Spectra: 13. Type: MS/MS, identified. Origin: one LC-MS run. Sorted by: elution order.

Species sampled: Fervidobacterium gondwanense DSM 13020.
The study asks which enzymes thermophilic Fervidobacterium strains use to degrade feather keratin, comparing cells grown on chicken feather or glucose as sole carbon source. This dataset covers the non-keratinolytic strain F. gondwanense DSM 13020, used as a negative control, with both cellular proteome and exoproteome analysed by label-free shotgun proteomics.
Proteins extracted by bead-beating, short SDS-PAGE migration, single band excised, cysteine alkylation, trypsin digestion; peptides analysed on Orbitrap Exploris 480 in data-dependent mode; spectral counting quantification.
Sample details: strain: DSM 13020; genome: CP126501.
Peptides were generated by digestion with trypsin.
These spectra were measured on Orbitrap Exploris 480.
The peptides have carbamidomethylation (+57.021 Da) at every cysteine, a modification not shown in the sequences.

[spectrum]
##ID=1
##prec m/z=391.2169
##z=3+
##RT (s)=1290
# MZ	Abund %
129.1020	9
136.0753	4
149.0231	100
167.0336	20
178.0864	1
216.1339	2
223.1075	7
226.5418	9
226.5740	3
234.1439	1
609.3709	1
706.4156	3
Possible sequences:
1) SYSKPLYVSK | fairly high
Assigned peaks: 129.1020 -> y1-H2O, 223.1075 -> a2, 136.0753 -> immonium Y, 706.4156 -> y6, 216.1339 -> y2-H2O, 234.1439 -> y2, 609.3709 -> y5

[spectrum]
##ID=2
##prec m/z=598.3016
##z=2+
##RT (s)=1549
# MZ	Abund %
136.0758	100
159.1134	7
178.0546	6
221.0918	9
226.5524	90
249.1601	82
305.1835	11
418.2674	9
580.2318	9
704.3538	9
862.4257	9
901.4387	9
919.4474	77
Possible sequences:
1) LYGGTGNDIASK | fairly high
Assigned peaks: 136.0758 -> immonium Y, 249.1601 -> a2, 919.4474 -> y10, 305.1835 -> y3, 862.4257 -> y9, 704.3538 -> y7, 901.4387 -> y10-H2O, 221.0918 -> int. YG, 418.2674 -> y4

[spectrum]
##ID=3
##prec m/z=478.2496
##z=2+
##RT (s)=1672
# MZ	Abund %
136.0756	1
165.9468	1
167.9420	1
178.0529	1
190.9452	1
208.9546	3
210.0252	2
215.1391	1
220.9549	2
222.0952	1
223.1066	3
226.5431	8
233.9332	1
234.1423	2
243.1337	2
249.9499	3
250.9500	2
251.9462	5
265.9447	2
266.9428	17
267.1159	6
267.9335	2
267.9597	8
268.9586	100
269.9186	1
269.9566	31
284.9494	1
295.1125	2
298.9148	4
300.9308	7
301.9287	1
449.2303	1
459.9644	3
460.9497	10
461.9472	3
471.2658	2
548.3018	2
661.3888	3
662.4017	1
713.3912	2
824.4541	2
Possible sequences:
1) MYIVSQSK | fairly high
Assigned peaks: 267.1159 -> a2, 661.3888 -> y6, 548.3018 -> y5, 824.4541 -> y7, 295.1125 -> b2, 234.1423 -> y2, 136.0756 -> immonium Y, 449.2303 -> y4

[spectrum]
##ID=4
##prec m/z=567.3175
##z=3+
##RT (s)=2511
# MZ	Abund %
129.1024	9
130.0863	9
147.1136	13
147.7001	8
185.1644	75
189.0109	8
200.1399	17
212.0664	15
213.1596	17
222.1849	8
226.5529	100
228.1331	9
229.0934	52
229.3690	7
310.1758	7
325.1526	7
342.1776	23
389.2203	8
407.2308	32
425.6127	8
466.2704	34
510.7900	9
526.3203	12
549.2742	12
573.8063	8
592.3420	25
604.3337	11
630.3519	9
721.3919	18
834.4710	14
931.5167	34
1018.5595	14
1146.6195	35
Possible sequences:
1) VINNIGASPLEGKPYK | high
Assigned peaks: 185.1644 -> a2, 229.0934 -> int. NN, 1146.6195 -> y11, 466.2704 -> y8 2+, 931.5167 -> y8, 407.2308 -> y3, 592.3420 -> y5, 342.1776 -> int. INN, 721.3919 -> y6, 200.1399 -> int. IN-CO, 213.1596 -> b2, 834.4710 -> y7, 1018.5595 -> y9, 147.1136 -> y1, 129.1024 -> y1-H2O, 228.1331 -> int. IN, 130.0863 -> y1-NH3, 630.3519 -> y12 2+, 389.2203 -> y3-H2O, 573.8063 -> y11 2+, 310.1758 -> y2

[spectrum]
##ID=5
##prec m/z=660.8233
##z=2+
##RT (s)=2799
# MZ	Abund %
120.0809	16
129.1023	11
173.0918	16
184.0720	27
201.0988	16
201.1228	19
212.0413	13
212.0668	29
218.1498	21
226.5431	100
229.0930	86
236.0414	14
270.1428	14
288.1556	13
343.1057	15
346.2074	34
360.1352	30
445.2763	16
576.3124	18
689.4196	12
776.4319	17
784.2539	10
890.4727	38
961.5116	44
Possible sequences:
1) NNMANSLMVGAAK | high
Assigned peaks: 229.0930 -> b2, 961.5116 -> y10, 890.4727 -> y9, 346.2074 -> y4, 360.1352 -> b3, 212.0668 -> b2-NH3, 218.1498 -> y2, 201.1228 -> y2-NH3, 576.3124 -> y6, 776.4319 -> y8, 201.0988 -> a2, 445.2763 -> y5, 343.1057 -> b3-NH3, 129.1023 -> y1-H2O

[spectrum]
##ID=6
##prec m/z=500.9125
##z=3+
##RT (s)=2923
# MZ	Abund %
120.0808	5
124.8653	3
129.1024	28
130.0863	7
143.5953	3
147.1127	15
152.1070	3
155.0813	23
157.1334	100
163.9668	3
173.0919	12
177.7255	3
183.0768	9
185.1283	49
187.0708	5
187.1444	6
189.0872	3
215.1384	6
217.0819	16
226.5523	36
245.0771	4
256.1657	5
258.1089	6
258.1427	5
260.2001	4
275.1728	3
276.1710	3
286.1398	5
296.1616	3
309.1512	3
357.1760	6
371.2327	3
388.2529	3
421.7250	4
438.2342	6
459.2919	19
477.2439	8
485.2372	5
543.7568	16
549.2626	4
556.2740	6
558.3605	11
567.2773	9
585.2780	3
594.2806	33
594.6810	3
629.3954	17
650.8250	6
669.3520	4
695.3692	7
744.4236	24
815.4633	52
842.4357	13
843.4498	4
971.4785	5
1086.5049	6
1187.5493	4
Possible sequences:
1) EALTDEFKEYQK | high
Assigned peaks: 594.2806 -> y9 2+, 129.1024 -> y1-H2O, 543.7568 -> y8 2+, 147.1127 -> y1, 842.4357 -> y6, 173.0919 -> a2, 183.0768 -> b2-H2O, 567.2773 -> y4, 477.2439 -> y7-H2O 2+, 130.0863 -> y1-NH3, 695.3692 -> y5, 650.8250 -> y10 2+, 438.2342 -> y3, 1086.5049 -> y8, 120.0808 -> immonium F, 258.1427 -> y2-NH3, 971.4785 -> y7, 549.2626 -> y4-H2O, 1187.5493 -> y9, 421.7250 -> y6 2+, 296.1616 -> b3-H2O, 585.2780 -> y9-H2O 2+, 275.1728 -> y2
Another precursor seems to contribute: ALADAVAQIK [z=2] - 185.1283 -> b2, 256.1657 -> b3, 388.2529 -> y3, 459.2919 -> y4, 558.3605 -> y5, 629.3954 -> y6, 744.4236 -> y7, 815.4633 -> y8

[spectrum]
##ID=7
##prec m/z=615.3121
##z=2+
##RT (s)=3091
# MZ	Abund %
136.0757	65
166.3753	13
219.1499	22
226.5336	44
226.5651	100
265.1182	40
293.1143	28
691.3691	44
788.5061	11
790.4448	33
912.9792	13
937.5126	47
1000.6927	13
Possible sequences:
1) YEFVNSTTLR | fairly high
Assigned peaks: 136.0757 -> immonium Y, 937.5126 -> y8, 691.3691 -> y6, 265.1182 -> a2, 790.4448 -> y7, 293.1143 -> b2

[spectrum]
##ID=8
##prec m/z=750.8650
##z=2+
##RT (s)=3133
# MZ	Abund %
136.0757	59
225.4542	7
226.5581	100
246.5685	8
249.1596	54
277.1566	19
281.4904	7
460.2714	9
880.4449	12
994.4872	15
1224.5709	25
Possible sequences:
1) YLTENYQEALEK | fairly high
Assigned peaks: 136.0757 -> immonium Y, 249.1596 -> a2, 1224.5709 -> y10, 277.1566 -> b2, 994.4872 -> y8, 880.4449 -> y7, 460.2714 -> y4

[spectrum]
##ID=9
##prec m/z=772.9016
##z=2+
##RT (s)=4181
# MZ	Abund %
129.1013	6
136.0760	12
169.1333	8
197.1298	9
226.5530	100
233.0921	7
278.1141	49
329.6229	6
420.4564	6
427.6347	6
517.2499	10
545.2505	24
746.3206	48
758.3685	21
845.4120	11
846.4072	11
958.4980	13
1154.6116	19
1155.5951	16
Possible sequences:
1) YNLPVLSPVDNEGK | fairly high
Assigned peaks: 278.1141 -> b2, 758.3685 -> y7, 1154.6116 -> y11, 958.4980 -> y9, 136.0760 -> immonium Y, 845.4120 -> y8, 129.1013 -> y1-H2O

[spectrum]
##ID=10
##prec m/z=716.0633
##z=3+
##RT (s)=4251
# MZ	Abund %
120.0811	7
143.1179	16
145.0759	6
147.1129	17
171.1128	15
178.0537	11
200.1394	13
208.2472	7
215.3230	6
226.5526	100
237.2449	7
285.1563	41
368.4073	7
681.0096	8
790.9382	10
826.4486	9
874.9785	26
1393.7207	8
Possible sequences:
1) GLNLPASTLNTEKGIEYVVK | fairly high
Assigned peaks: 285.1563 -> b3, 874.9785 -> y16 2+, 147.1129 -> y1, 143.1179 -> a2, 171.1128 -> b2, 790.9382 -> y14 2+, 826.4486 -> y15 2+

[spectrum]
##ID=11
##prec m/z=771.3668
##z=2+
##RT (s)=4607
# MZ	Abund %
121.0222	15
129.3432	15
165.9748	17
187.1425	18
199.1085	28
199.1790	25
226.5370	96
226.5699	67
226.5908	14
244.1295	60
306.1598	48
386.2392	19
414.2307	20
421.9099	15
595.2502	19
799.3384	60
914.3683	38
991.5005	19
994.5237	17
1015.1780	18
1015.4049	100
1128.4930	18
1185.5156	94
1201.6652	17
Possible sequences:
1) SGVLGLTDGFSSDMR | high
Assigned peaks: 1015.4049 -> y9, 1185.5156 -> y11, 244.1295 -> b3, 799.3384 -> y7, 306.1598 -> y2, 914.3683 -> y8, 414.2307 -> b5, 595.2502 -> y5, 386.2392 -> a5, 1128.4930 -> y10

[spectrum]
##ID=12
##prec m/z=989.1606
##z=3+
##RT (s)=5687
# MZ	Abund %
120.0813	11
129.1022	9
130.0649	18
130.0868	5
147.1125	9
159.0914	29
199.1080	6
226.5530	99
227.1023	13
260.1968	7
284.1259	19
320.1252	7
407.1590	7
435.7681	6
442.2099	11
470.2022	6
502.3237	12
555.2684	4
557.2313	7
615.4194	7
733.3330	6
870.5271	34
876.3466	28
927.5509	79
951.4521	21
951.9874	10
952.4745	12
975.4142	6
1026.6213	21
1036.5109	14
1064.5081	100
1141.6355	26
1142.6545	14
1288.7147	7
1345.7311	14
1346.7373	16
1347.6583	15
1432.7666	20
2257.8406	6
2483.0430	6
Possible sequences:
1) KVFTCEEGIPEGWSGFDVGPASIELIK | fairly high
Assigned peaks: 1064.5081 -> b9, 927.5509 -> y9, 870.5271 -> y8, 159.0914 -> immonium W, 1141.6355 -> y11, 1026.6213 -> y10, 1432.7666 -> y14, 284.1259 -> int. PEG, 1346.7373 -> y13 isotope, 1036.5109 -> a9, 1345.7311 -> y13, 227.1023 -> int. PE, 502.3237 -> y4, 120.0813 -> immonium F, 129.1022 -> y1-H2O, 147.1125 -> y1, 557.2313 -> int. PEGWS, 407.1590 -> int. SGFD, 1288.7147 -> y12, 260.1968 -> y2, 320.1252 -> int. GFD, 435.7681 -> y8 2+, 199.1080 -> int. PE-CO, 470.2022 -> int. PEGW, 130.0868 -> y1-NH3

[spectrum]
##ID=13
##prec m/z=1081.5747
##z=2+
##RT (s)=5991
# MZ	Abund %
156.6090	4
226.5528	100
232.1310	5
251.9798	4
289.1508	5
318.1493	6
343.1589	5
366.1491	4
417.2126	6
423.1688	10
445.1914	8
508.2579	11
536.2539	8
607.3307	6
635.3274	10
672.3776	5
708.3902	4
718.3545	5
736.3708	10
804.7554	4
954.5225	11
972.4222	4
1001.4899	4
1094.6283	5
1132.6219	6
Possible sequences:
1) AFM[+15.9949]GIVTPSVLISELDIAGNV | fairly high
Assigned peaks: 508.2579 -> a5, 736.3708 -> b7, 423.1688 -> b4, 635.3274 -> b6, 536.2539 -> b5, 445.1914 -> int. SELD, 1132.6219 -> b11, 607.3307 -> a6, 318.1493 -> int. M[+15.9949]GI, 672.3776 -> b7-CH4SO, 232.1310 -> y2, 289.1508 -> y3, 343.1589 -> y4-NH3, 718.3545 -> b7-H2O, 366.1491 -> b3